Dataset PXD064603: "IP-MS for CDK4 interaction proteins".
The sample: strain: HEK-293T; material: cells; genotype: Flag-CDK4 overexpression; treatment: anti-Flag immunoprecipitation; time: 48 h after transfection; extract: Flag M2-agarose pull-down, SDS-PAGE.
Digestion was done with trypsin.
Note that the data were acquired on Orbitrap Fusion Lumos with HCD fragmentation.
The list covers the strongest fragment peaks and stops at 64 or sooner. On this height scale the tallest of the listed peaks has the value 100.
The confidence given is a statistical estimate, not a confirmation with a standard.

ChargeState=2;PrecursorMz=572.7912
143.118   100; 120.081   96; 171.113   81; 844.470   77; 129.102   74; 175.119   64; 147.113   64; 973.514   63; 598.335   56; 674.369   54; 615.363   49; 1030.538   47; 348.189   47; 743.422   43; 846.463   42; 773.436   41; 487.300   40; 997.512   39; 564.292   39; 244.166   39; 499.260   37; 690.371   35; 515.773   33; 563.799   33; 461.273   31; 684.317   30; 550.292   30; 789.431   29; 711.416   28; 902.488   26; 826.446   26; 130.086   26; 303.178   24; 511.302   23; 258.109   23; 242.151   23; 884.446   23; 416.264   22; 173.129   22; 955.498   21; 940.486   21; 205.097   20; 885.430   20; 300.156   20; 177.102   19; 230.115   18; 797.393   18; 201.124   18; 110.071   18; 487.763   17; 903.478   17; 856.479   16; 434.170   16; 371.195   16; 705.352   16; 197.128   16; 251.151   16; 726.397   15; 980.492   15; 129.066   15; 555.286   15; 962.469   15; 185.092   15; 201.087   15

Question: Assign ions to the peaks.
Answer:
147.113 → y1
348.189 → y3
461.273 → y4
598.335 → y5
711.416 → y6
826.446 → y7
940.486 → y8
997.512 → y9
499.260 → y9^2+
205.097 → b2
434.170 → b4
684.317 → b6
797.393 → b7
129.102 → y1-H2O
130.086 → y1-NH3
980.492 → y9-NH3
177.102 → a2
110.071 → imm. H
120.081 → imm. F

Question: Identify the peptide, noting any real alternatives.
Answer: FGNDLHISNK
Estimated probability: 99%

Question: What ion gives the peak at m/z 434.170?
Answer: That's b4 at m/z 434.170, in other words the first 4 residues (FGND), charge 1+.

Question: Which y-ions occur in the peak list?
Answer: y1, y3, y4, y5, y6, y7, y8 and y9.

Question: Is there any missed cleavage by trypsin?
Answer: The peptide contains none.

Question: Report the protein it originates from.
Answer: Death-associated protein kinase 1 (DAPK1, P53355), residues 918 to 927.